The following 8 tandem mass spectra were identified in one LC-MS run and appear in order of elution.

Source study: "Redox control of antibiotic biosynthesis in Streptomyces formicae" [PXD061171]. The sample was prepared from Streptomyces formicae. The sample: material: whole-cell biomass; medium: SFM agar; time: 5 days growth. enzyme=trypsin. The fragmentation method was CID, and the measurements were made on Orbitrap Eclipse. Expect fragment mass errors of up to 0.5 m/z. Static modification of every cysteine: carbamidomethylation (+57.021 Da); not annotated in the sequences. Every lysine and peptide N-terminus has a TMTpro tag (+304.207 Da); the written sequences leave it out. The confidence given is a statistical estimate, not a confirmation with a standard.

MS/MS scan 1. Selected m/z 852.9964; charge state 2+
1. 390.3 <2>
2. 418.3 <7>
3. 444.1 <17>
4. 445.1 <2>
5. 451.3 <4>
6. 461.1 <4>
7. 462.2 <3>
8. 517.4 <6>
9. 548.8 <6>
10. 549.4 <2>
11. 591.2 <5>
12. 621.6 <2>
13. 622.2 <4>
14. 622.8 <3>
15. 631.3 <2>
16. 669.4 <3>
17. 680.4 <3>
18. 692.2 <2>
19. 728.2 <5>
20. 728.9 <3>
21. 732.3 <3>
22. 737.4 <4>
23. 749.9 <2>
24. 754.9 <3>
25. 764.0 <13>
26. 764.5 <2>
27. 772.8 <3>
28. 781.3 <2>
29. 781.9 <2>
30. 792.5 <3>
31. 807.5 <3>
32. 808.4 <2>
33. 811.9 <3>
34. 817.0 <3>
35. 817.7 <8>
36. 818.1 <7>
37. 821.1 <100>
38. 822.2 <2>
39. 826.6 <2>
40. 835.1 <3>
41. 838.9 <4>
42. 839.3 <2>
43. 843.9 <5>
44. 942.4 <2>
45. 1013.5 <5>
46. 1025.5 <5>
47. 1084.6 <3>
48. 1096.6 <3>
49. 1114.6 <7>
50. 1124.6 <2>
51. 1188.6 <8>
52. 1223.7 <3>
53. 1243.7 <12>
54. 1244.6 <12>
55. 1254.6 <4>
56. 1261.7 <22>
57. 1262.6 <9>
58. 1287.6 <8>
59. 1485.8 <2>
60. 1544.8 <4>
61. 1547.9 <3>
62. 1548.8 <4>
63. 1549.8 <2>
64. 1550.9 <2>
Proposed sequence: IVYGAM(ox)EGLK [fairly confident, 90%]
Ions assigned:
390.3 → a1
418.3 → b1
451.3 → y1
517.4 → b2
680.4 → b3
737.4 → b4
1025.5 → y7
1084.6 → b7
1188.6 → y8
1254.6 → b9
1287.6 → y9

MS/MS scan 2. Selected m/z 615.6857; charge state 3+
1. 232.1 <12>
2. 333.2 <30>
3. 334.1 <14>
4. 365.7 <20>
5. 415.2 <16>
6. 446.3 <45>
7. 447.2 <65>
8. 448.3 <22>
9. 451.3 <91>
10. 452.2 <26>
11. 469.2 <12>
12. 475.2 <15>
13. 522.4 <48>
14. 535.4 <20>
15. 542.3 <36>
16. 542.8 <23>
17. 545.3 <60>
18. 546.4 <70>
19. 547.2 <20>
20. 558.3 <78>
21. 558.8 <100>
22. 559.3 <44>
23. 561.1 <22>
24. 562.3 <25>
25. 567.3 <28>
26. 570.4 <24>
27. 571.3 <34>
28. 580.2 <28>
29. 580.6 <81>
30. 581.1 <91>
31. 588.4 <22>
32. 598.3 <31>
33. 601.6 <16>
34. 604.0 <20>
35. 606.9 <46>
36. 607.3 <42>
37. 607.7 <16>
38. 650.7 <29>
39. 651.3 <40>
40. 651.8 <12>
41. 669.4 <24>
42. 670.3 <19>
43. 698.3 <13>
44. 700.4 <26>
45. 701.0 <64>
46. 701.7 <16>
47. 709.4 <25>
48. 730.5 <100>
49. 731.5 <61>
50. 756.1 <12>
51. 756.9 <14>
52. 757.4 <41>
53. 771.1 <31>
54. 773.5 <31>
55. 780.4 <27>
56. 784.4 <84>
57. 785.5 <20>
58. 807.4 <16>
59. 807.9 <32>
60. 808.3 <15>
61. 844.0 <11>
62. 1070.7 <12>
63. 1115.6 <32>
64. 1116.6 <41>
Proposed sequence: AAVALPDSDGVVLTGR [confident, 99%]
Ions assigned:
232.1 → y2
333.2 → y3
446.3 → y4
447.2 → b2
448.3 → b2 iso1
545.3 → y5
546.4 → b3
547.2 → b3 iso1
558.8 → y11^2
601.6 → b10^2
651.3 → b11^2
730.5 → b5
731.5 → b5 iso1
756.9 → b13^2
807.9 → b14^2
1115.6 → y11

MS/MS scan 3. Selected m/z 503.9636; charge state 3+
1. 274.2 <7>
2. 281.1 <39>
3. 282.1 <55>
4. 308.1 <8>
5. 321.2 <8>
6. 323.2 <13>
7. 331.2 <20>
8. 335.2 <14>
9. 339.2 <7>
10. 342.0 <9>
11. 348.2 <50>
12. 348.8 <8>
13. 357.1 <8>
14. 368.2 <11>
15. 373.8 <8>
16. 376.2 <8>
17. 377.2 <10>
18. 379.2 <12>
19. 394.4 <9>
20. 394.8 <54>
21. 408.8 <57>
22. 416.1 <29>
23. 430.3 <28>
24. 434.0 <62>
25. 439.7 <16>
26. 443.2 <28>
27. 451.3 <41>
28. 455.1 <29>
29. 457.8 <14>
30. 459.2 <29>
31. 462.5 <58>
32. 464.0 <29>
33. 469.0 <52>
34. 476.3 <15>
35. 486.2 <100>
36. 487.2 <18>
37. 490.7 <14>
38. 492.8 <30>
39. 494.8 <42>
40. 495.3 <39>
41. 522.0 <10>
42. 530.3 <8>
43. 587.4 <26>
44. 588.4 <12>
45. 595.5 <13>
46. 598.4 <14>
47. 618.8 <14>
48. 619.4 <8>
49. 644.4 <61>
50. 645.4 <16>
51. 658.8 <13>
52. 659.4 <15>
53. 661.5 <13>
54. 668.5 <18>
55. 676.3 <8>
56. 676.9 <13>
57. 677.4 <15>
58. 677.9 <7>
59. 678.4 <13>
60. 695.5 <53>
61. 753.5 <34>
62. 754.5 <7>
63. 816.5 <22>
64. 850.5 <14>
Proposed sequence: VTTFLGGANAVR [fairly confident, 90%]
Ions assigned:
274.2 → y2
379.2 → y8^2
459.2 → y4
462.5 → b6^2
490.7 → b7^2
530.3 → y5
587.4 → y6
618.8 → b10^2
644.4 → y7
645.4 → y7 iso1
668.5 → b11^2
753.5 → b4
754.5 → b4 iso1

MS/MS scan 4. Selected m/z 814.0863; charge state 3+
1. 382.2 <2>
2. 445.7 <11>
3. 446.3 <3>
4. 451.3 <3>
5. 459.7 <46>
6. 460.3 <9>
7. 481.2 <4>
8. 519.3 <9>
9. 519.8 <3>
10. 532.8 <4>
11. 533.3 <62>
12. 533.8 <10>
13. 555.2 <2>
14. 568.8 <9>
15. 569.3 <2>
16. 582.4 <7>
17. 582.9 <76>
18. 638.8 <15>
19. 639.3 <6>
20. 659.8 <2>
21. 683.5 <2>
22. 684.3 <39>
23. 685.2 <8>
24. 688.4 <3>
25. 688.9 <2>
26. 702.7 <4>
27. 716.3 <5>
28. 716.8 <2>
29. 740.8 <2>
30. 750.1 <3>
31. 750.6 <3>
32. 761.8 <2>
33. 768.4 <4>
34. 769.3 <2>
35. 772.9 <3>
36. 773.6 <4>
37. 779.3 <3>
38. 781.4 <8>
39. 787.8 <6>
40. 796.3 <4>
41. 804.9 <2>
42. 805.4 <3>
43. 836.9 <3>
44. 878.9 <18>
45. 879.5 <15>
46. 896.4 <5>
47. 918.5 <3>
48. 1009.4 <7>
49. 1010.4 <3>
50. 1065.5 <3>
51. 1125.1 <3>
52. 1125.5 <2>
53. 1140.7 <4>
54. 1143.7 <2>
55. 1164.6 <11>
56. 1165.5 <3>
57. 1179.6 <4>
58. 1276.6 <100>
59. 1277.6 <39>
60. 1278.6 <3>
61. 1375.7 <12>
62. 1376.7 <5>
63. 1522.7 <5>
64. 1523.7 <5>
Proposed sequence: SYEPHFVPGLLQTEEYAR [confident, 99%]
Ions assigned:
459.7 → b5^2
533.3 → b6^2
555.2 → b2
582.9 → b7^2
638.8 → y11^2
684.3 → b3
685.2 → b3 iso1
688.4 → y12^2
716.3 → b10^2
768.4 → y6
769.3 → y6 iso1
772.9 → b11^2
781.4 → b4
836.9 → b12^2
896.4 → y7
918.5 → b5
1009.4 → y8
1010.4 → y8 iso1
1065.5 → b6
1164.6 → b7
1165.5 → b7 iso1
1179.6 → y10
1276.6 → y11
1277.6 → y11 iso1
1375.7 → y12
1376.7 → y12 iso1
1522.7 → y13
1523.7 → y13 iso1

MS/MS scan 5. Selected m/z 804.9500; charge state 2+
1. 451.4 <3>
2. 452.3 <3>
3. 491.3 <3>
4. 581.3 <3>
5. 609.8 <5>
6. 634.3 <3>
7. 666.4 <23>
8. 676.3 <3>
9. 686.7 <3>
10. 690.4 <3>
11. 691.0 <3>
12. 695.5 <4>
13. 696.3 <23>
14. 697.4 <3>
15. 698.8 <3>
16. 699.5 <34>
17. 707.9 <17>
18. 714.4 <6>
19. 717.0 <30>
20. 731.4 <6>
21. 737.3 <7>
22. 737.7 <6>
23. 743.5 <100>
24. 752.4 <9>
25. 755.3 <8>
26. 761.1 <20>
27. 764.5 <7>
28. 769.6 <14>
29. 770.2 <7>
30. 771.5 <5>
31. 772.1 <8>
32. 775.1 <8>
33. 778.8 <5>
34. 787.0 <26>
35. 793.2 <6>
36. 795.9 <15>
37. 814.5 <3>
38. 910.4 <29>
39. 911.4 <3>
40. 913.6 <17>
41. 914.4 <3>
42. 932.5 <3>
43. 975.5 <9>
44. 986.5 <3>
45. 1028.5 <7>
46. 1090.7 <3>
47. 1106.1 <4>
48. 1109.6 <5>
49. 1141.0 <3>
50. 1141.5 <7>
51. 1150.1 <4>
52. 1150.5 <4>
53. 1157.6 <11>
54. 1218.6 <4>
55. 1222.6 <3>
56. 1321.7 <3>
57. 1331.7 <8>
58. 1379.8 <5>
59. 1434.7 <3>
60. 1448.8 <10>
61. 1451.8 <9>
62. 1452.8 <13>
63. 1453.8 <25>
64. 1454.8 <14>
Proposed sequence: FEDVDAQLVLR [confident, 99%]
Ions assigned:
452.3 → b1
581.3 → b2
696.3 → b3
697.4 → b3 iso1
699.5 → y6
795.9 → parent-H2O^2
814.5 → y7
910.4 → b5
911.4 → b5 iso1
913.6 → y8
914.4 → y8 iso1
1028.5 → y9
1109.6 → b7
1157.6 → y10
1222.6 → b8
1321.7 → b9
1434.7 → b10

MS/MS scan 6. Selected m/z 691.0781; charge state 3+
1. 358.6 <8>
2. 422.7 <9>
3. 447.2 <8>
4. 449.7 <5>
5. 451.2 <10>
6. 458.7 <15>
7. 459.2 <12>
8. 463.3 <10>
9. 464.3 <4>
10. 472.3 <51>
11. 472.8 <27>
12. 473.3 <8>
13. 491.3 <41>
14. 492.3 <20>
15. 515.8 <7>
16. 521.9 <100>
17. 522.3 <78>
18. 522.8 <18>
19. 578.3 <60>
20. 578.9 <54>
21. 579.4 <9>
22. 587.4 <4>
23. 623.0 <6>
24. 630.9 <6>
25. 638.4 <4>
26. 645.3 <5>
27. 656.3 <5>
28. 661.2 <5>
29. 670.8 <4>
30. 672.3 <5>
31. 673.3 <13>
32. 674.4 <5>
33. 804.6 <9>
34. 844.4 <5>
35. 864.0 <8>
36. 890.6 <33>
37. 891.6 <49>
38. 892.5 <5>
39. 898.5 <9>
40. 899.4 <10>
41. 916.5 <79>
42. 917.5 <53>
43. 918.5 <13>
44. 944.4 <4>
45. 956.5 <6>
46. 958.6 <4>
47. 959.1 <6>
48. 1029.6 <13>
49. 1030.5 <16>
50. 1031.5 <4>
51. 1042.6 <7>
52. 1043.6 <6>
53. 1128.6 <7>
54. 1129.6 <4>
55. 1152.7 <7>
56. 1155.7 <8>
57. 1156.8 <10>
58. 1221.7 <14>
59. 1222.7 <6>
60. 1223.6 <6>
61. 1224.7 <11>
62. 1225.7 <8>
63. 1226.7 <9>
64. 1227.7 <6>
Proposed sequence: VLAGAQVVLPTGTLTNGR [fairly confident, 90%]
Ions assigned:
447.2 → y4
458.7 → y9^2
472.3 → b7^2
521.9 → b8^2
578.3 → b9^2
645.3 → b4
661.2 → y6
844.4 → b6
864.0 → b15^2
898.5 → y9-H2O
899.4 → y9-NH3
916.5 → y9
917.5 → y9 iso1
1029.6 → y10
1042.6 → b8
1128.6 → y11
1129.6 → y11 iso1
1155.7 → b9

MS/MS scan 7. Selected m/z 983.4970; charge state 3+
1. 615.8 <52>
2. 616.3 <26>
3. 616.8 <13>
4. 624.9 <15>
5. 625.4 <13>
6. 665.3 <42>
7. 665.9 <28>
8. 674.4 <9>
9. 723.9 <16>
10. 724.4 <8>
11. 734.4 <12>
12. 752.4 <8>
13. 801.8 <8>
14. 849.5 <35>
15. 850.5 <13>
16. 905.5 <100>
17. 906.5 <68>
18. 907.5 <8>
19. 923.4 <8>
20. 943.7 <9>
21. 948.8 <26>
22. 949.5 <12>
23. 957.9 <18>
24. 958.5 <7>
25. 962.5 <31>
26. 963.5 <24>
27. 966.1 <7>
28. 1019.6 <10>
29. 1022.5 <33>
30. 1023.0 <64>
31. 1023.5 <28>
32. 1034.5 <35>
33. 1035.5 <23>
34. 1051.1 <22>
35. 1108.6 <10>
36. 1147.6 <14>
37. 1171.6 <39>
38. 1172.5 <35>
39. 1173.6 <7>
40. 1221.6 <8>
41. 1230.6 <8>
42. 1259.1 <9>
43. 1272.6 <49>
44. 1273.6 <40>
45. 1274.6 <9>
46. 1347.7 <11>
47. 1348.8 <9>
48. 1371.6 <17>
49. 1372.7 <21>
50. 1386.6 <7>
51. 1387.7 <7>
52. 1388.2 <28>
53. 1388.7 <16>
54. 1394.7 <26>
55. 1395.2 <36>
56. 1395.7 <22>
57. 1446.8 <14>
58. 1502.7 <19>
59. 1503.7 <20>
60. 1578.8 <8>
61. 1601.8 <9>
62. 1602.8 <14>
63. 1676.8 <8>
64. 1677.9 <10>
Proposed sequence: QSVDDLGQTVVMVTHEPSAAAFADR [confident, 99%]
Ions assigned:
624.9 → b9^2
674.4 → b10^2
734.4 → b4
801.8 → y15^2
849.5 → b5
850.5 → b5 iso1
905.5 → y9
906.5 → y9 iso1
949.5 → b15-NH3^2 or b15-H2O^2
957.9 → b15^2
962.5 → b6
963.5 → b6 iso1
1019.6 → b7
1023.0 → b16^2
1034.5 → y10
1035.5 → y10 iso1
1147.6 → b8
1171.6 → y11
1172.5 → y11 iso1
1230.6 → b9-H2O
1259.1 → y24^2
1272.6 → y12
1273.6 → y12 iso1
1347.7 → b10
1348.8 → b10 iso1
1371.6 → y13
1388.2 → b24^2
1446.8 → b11
1502.7 → y14
1503.7 → y14 iso1
1601.8 → y15
1676.8 → b13

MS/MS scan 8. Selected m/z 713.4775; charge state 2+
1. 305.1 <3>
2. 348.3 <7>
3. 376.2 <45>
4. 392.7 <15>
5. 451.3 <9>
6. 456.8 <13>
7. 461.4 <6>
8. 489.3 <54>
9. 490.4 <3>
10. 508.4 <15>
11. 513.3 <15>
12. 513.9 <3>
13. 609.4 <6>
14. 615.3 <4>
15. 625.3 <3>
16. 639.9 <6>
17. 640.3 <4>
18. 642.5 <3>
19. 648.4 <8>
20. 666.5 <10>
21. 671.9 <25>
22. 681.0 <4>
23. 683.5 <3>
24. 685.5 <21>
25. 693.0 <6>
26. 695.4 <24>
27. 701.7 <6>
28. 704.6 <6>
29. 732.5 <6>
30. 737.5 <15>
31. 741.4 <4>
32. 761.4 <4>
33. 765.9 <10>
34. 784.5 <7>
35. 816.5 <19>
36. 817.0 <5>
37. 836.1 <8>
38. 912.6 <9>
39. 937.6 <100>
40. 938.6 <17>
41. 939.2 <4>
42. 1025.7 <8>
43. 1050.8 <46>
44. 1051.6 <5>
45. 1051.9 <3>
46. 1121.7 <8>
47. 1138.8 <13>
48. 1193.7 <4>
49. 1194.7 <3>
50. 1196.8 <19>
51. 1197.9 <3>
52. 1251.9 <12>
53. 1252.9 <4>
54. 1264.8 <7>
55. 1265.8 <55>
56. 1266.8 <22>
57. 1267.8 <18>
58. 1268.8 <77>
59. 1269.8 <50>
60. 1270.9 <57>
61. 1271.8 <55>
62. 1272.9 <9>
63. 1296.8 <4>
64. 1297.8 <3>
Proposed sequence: ALPVVQLILR [confident, 99%]
Ions assigned:
348.3 → a1
376.2 → b1
461.4 → a2
489.3 → b2
490.4 → b2 iso1
642.5 → y5
685.5 → b4
704.6 → parent-H2O^2
741.4 → y6
784.5 → b5
912.6 → b6
937.6 → y8
938.6 → y8 iso1
1025.7 → b7
1050.8 → y9
1051.6 → y9 iso1
1121.7 → b8-NH3
1138.8 → b8
1251.9 → b9
1252.9 → b9 iso1